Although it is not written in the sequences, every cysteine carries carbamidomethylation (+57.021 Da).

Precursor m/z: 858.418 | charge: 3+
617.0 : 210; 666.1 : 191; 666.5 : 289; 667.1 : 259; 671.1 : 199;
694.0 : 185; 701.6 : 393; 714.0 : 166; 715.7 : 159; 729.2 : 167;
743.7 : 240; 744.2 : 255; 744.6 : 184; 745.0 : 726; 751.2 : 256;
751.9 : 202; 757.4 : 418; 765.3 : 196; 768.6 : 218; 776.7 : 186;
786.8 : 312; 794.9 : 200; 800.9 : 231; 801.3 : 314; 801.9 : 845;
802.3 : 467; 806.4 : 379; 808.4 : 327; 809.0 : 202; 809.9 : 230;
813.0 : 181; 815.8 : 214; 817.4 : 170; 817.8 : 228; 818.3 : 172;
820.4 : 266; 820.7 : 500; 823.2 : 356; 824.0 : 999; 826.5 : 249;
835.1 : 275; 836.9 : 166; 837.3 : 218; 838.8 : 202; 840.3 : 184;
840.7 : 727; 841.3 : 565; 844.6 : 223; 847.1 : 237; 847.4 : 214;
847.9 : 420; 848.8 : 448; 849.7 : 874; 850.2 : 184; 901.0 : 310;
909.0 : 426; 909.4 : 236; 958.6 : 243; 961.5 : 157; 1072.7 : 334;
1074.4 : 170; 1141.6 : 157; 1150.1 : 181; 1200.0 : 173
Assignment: NTCINRNETEVAVNNSPVDAVTR
Est. probability: 90%
Elemental formula: C103H173N35O40S; Intensity explained: 21%; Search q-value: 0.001
Peaks accounted for:
y7	757.4
y8	844.6
y9	958.6
y10	1072.7
y22^3	820.7
b10^2	617.0
b11^2	666.5
b12^2	701.6
b14^2	808.4
b16^2	909.0
b22^2	1200.0
y8-H2O	826.5
y15^2 or y21^3	786.8

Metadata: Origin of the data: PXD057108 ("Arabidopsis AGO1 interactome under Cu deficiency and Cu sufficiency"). The sample was prepared from Arabidopsis thaliana. Conditions of this sample: strain: Col-0; material: seedlings; time: 12 days growth; extract: Strep-Tactin affinity purification of TST-AGO1 complexes. The peptides result from digestion with trypsin. How were the spectra acquired? On Orbitrap Fusion, using CID. The fragment scans are low resolution (about ±0.5 m/z).